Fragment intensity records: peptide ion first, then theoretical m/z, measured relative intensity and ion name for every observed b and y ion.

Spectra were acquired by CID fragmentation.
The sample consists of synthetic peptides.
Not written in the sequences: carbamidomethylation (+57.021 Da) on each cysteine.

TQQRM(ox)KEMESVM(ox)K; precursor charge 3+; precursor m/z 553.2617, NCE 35
230.114;2856 <b(2)>,
395.205;2856 <b(6)++>,
459.727;5713 <b(7)++>,
480.249;2856 <y(4)>,
514.273;2856 <b(4)>,
589.768;1428 <b(9)++>,
609.291;2856 <y(5)>,
650.807;2856 <y(10)++>,
682.818;10000 <b(11)++>,
714.836;8569 <y(11)++>,
740.332;5713 <y(6)>,
756.336;4285 <b(12)++>,
869.374;2856 <y(7)>

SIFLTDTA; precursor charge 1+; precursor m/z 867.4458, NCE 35
348.192;600 <b(3)>,
407.177;300 <y(4)>,
461.276;1300 <b(4)>,
520.261;800 <y(5)>,
562.324;1400 <b(5)>,
667.330;2700 <y(6)>,
677.350;3301 <b(6)>,
778.398;10000 <b(7)>,
780.414;1100 <y(7)>

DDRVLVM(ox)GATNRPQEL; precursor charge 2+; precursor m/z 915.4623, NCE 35
486.256;238 <y(4)>,
599.315;238 <b(5)>,
672.851;1666 <y(12)++>,
698.383;238 <b(6)>,
756.400;238 <y(6)>,
785.394;238 <b(14)++>,
800.435;4048 <y(14)++>,
849.915;1666 <b(15)++>,
857.949;10000 <y(15)++>,
985.506;476 <y(9)>

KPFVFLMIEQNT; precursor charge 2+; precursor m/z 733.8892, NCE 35
226.155;400 <b(2)>,
234.108;600 <y(2)>,
362.167;900 <y(3)>,
373.223;500 <b(3)>,
472.292;2400 <b(4)>,
488.788;200 <b(8)++>,
491.210;1801 <y(4)>,
553.309;800 <b(9)++>,
604.294;3201 <y(5)>,
617.339;4099 <b(10)++>,
619.360;2900 <b(5)>,
674.360;9600 <b(11)++>,
848.418;1600 <y(7)>,
863.485;4700 <b(7)>,
976.569;10000 <b(8)>,
995.487;1700 <y(8)>,
1094.555;200 <y(9)>,
1105.611;4500 <b(9)>,
1233.670;4800 <b(10)>,
1241.623;100 <y(10)>,
1347.713;100 <b(11)>

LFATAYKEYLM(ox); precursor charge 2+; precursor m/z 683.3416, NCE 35
261.160;1899 <b(2)>,
279.137;1400 <y(2)>,
332.197;1200 <b(3)>,
433.245;900 <b(4)>,
442.201;600 <y(3)>,
504.282;2600 <b(5)>,
517.747;100 <y(8)++>,
544.277;800 <b(9)++>,
553.265;1000 <y(9)++>,
571.243;700 <y(4)>,
600.819;700 <b(10)++>,
626.800;1000 <y(10)++>,
667.345;1400 <b(6)>,
699.338;3401 <y(5)>,
795.440;600 <b(7)>,
862.401;10000 <y(6)>,
924.483;1100 <b(8)>,
933.439;4299 <y(7)>,
1034.486;3999 <y(8)>,
1087.546;3301 <b(9)>,
1105.523;5498 <y(9)>,
1200.630;7500 <b(10)>

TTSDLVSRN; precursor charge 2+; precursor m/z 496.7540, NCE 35
203.103;3333 <b(2)>,
289.162;1482 <y(2)>,
290.135;370 <b(3)>,
352.190;185 <y(6)++>,
376.194;10000 <y(3)>,
395.706;1482 <y(7)++>,
405.162;1482 <b(4)>,
430.727;2593 <b(8)++>,
446.230;1111 <y(8)++>,
475.262;8521 <y(4)>,
518.246;2037 <b(5)>,
588.346;1852 <y(5)>,
617.314;3147 <b(6)>,
703.373;1666 <y(6)>,
704.346;1111 <b(7)>,
790.405;9629 <y(7)>,
860.447;6113 <b(8)>,
891.453;185 <y(8)>

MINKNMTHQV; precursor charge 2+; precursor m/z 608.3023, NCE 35
245.132;900 <b(2)>,
246.145;800 <y(2)>,
359.175;600 <b(3)>,
383.204;1600 <y(3)>,
429.219;200 <y(7)++>,
484.251;1500 <y(4)>,
485.733;5000 <b(8)++>,
487.270;1600 <b(4)>,
542.782;1100 <y(9)++>,
549.763;10000 <b(9)++>,
601.313;500 <b(5)>,
615.292;400 <y(5)>,
729.335;3301 <y(6)>,
732.353;800 <b(6)>,
833.401;1100 <b(7)>,
857.430;1100 <y(7)>,
970.460;3101 <b(8)>,
971.473;3701 <y(8)>,
1084.557;200 <y(9)>

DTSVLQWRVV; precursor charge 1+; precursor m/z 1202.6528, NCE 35
559.335;100 <y(4)>,
800.478;100 <y(6)>,
830.404;200 <b(7)>,
899.546;200 <y(7)>,
986.578;1700 <y(8)>,
1085.574;1899 <b(9)>,
1087.626;10000 <y(9)>

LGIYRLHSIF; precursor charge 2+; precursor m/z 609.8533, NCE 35
279.170;540 <y(2)>,
284.197;270 <b(3)>,
366.202;405 <y(3)>,
427.256;2297 <b(7)++>,
447.260;540 <b(4)>,
468.259;405 <y(7)++>,
470.772;8516 <b(8)++>,
503.261;1216 <y(4)>,
524.801;1351 <y(8)++>,
527.314;10000 <b(9)++>,
553.311;1621 <y(9)++>,
603.361;811 <b(5)>,
716.445;1757 <b(6)>,
772.446;811 <y(6)>,
853.504;4866 <b(7)>,
935.510;1351 <y(7)>,
940.536;1757 <b(8)>,
1048.594;135 <y(8)>,
1053.620;135 <b(9)>

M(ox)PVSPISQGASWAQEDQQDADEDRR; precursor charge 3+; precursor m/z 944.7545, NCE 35
331.220;500 <y(2)>,
344.164;500 <b(3)>,
381.180;500 <y(6)++>,
431.196;400 <b(4)>,
528.249;200 <b(5)>,
566.753;800 <y(9)++>,
575.290;300 <y(4)>,
624.266;300 <y(10)++>,
641.333;200 <b(6)>,
688.787;200 <y(11)++>,
752.817;100 <y(12)++>,
761.354;300 <y(6)>,
788.335;500 <y(13)++>,
856.423;200 <b(8)>,
881.375;400 <y(14)++>,
913.445;100 <b(9)>,
924.891;900 <y(15)++>,
960.409;300 <y(16)++>,
984.482;100 <b(10)>,
988.920;1700 <y(17)++>,
1052.949;500 <y(18)++>,
1096.465;2800 <y(19)++>,
1132.498;300 <y(9)>,
1153.007;600 <y(20)++>,
1201.534;8999 <y(21)++>,
1245.050;10000 <y(22)++>,
1247.525;300 <y(10)>,
1294.584;1500 <y(23)++>,
1329.572;100 <b(24)++>,
1343.110;500 <y(24)++>,
1700.758;200 <b(16)>

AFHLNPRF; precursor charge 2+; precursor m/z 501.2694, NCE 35
166.086;1200 <y(1)>,
356.172;2500 <b(3)>,
392.217;10000 <y(6)++>,
418.730;2100 <b(7)++>,
419.240;2600 <y(3)>,
465.751;2600 <y(7)++>,
469.256;1500 <b(4)>,
533.283;2800 <y(4)>,
583.299;800 <b(5)>,
646.367;3401 <y(5)>,
783.426;600 <y(6)>,
836.453;800 <b(7)>

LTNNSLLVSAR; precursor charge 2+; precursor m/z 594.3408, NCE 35
175.119;330 <y(1)>,
215.139;989 <b(2)>,
246.156;989 <y(2)>,
329.182;220 <b(3)>,
329.716;220 <y(6)++>,
333.188;9448 <y(3)>,
430.253;439 <y(8)++>,
432.257;7471 <y(4)>,
443.225;1318 <b(4)>,
487.275;2307 <y(9)++>,
530.257;3625 <b(5)>,
537.799;2417 <y(10)++>,
545.341;10000 <y(5)>,
643.341;1318 <b(6)>,
658.425;5493 <y(6)>,
745.457;5054 <y(7)>,
756.425;1538 <b(7)>,
855.493;2197 <b(8)>,
859.500;2307 <y(8)>,
942.525;549 <b(9)>,
973.543;5493 <y(9)>,
1013.563;220 <b(10)>,
1074.590;439 <y(10)>

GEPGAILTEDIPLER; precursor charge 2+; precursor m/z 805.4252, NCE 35
412.183;400 <b(5)>,
514.298;4600 <y(4)>,
525.267;1200 <b(6)>,
627.382;800 <y(5)>,
638.351;1400 <b(7)>,
712.393;10000 <y(13)++>,
739.398;800 <b(8)>,
742.409;900 <y(6)>,
868.441;600 <b(9)>,
871.452;1300 <y(7)>,
972.500;2900 <y(8)>,
983.468;500 <b(10)>,
1085.584;3401 <y(9)>,
1096.552;3701 <b(11)>,
1198.668;1300 <y(10)>,
1269.705;100 <y(11)>,
1326.726;100 <y(12)>,
1423.779;200 <y(13)>,
1435.731;200 <b(14)>

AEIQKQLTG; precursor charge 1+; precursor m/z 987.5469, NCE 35
314.171;600 <b(3)>,
418.230;200 <y(4)>,
442.230;1700 <b(4)>,
546.325;2000 <y(5)>,
570.325;1700 <b(5)>,
674.383;800 <y(6)>,
698.383;6201 <b(6)>,
787.467;1600 <y(7)>,
811.467;10000 <b(7)>,
912.515;9902 <b(8)>,
916.510;200 <y(8)>